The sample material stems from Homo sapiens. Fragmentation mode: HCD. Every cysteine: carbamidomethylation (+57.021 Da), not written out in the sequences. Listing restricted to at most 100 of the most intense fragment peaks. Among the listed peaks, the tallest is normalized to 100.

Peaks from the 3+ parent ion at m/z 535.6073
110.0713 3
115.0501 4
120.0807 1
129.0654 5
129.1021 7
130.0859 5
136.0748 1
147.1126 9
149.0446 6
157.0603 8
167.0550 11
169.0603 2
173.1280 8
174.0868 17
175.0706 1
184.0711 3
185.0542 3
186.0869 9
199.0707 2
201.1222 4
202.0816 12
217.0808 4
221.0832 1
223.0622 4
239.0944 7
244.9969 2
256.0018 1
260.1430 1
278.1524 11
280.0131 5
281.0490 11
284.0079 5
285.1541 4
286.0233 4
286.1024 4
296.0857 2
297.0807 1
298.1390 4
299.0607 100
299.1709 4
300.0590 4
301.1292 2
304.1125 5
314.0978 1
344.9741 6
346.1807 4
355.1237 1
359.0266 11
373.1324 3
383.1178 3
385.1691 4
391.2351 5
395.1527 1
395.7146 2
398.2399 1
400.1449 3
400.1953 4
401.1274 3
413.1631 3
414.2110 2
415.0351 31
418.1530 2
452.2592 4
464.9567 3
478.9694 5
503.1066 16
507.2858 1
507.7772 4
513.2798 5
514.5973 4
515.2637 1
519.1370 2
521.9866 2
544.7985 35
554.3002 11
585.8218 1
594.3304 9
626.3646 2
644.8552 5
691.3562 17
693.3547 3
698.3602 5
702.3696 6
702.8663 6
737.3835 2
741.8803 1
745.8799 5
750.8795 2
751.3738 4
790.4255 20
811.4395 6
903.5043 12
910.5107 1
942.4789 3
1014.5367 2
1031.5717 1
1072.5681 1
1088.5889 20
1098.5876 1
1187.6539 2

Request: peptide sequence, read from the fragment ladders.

Taking the precursor at m/z 535.6073 with its charge of 3+, we get a neutral mass of 1603.800 Da.

y ladder (C-terminus first), start = water + proton (19.018):
y1 147.1126: +128.0948 = K
y2 278.1524: +131.0398 = M
y3 391.2351: +113.0827 = L/I
y4 554.3002: +163.0651 = Y
y5 691.3562: +137.0560 = H
y6 790.4255: +99.0693 = V
y7 903.5043: +113.0788 = L/I
y8 1031.5717: +128.0674 = Q
y9 1088.5889: +57.0172 = G
y10 1187.6539: +99.0650 = V
Taking the last y ion from MH+ leaves 417.15 = residues not identified by this step

The b ladder begins at 1.007 (a proton) and is read from the N-terminus:
b2 202.0816: +201.0743 = perhaps N + S (order unknown)
b4 418.1530: +216.0714 = perhaps D + T, or E + S (order unknown)

Result: [201.0743][216.0714]VGQLVHYLMK, incomplete where a mass is shown. I and L are not distinguished.

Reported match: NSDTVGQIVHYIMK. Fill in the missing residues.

201.0743 Da is NS, whose residues add up to 201.075.
216.0714 Da is DT, whose residues add up to 216.075.
Whole peptide: calculated 1603.803 Da, measured 1603.800.

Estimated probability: 0.99
Peaks accounted for: y1 = 147.1126, y2 = 278.1524, y3 = 391.2351, y4 = 554.3002, y5 = 691.3562, y5++ = 346.1807, y6 = 790.4255, y6++ = 395.7146, y7 = 903.5043, y7++ = 452.2592, y8 = 1031.5717, y9 = 1088.5889, y9++ = 544.7985, y10 = 1187.6539, y10++ = 594.3304, y11++ = 644.8552, y12++ = 702.3696, y13++ = 745.8799, b2 = 202.0816, b4 = 418.1530, y1-H2O = 129.1021, y1-NH3 = 130.0859, y2-H2O = 260.1430, y8-NH3 = 1014.5367, y8-NH3++ = 507.7772, y10-NH3++ = 585.8218, y12-H2O++ = 693.3547, b2-H2O = 184.0711, b2-NH3 = 185.0542, b4-H2O = 400.1449, b4-NH3 = 401.1274, a2 = 174.0868, int VGQ = 285.1541, int SDT-H2O = 286.1024, int GQI = 299.1709, int SDT = 304.1125, int VGQI = 398.2399, int VHY = 400.1953, int HYI = 414.2110, int IVHY = 513.2798, immonium H = 110.0713, immonium Y = 136.0748, y12++ 13C = 702.8663